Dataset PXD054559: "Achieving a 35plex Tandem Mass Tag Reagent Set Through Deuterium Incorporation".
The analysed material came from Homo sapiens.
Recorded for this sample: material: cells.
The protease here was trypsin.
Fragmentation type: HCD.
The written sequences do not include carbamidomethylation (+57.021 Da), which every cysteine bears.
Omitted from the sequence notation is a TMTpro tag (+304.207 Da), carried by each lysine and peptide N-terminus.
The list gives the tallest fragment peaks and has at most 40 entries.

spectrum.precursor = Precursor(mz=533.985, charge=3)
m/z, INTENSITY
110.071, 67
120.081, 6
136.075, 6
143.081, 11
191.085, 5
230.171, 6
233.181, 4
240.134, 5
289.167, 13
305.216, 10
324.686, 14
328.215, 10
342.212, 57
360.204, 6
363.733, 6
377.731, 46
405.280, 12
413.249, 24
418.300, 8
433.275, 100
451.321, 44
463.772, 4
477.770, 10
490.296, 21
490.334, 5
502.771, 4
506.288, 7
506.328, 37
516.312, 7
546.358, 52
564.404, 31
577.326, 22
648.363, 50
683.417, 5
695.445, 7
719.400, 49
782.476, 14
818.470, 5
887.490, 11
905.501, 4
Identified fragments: 451.321 = y1, 564.404 = y2, 695.445 = y3, 782.476 = y4, 506.288 = b2, 577.326 = b3, 648.363 = b4, 719.400 = b5, 818.470 = b6, 905.501 = b7, 887.490 = b7-18, 305.216 = intact tag
Suggested sequence: NSAAAVSMLK (confidence 99%)
Modified residues: only the fixed ones
Chemical formula: C57[13C]14H124N14[15N]4O20S
Theoretical neutral mass: 1598.9311 Da
Species: Homo sapiens
Order taken from the database: N1-S2